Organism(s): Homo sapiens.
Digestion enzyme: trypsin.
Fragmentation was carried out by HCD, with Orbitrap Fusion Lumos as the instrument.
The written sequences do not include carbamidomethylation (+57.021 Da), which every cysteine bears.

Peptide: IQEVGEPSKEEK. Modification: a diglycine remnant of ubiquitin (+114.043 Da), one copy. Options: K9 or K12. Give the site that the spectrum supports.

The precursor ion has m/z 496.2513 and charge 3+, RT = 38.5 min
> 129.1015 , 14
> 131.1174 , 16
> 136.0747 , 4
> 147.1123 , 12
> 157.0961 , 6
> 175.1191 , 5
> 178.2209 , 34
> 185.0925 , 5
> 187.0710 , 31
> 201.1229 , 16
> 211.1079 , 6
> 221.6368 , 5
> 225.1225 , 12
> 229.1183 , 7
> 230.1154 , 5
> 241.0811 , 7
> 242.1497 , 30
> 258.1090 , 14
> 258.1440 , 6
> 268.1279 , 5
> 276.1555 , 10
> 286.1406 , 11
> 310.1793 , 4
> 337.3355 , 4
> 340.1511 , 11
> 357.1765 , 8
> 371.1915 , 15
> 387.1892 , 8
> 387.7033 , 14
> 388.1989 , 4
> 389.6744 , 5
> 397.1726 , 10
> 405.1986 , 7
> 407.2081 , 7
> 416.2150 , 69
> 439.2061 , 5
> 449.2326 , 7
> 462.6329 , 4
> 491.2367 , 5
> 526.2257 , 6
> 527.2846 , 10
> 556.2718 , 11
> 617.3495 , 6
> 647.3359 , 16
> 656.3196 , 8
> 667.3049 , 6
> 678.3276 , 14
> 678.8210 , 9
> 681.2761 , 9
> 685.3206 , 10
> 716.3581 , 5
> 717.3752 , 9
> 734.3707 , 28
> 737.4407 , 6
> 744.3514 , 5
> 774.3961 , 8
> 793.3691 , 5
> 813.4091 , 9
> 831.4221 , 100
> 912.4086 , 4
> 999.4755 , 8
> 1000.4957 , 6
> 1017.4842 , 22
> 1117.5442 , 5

Ion evidence (y1 at 147.1123, y2 at 276.1555 and y3 at 405.1986) fits K9, not K12. Modification site K9, peptide IQEVGEPSK(gg)EEK.

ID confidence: 0.99
Peak labels:
  147.1123 y1
  276.1555 y2
  405.1986 y3
  647.3359 y4
  734.3707 y5
  831.4221 y6
  416.2150 y6 2+
  1017.4842 y8
  242.1497 b2
  371.1915 b3
  527.2846 b5
  656.3196 b6
  129.1015 y1-H2O
  258.1440 y2-H2O
  387.1892 y3-H2O
  716.3581 y5-H2O
  813.4091 y6-H2O
  407.2081 y6-H2O 2+
  999.4755 y8-H2O
  678.3276 y11-H2O 2+
  678.8210 y11-NH3 2+
  225.1225 b2-NH3
  157.0961 int. VG
  185.0925 int. PS
  187.0710 int. GE
  201.1229 int. EV-CO
  211.1079 int. EV-H2O
  229.1183 int. EV
  230.1154 int. QE-CO
  258.1090 int. QE
  268.1279 int. EVG-H2O
  286.1406 int. EVG
  357.1765 int. QEV
  556.2718 int. EPSK(gg)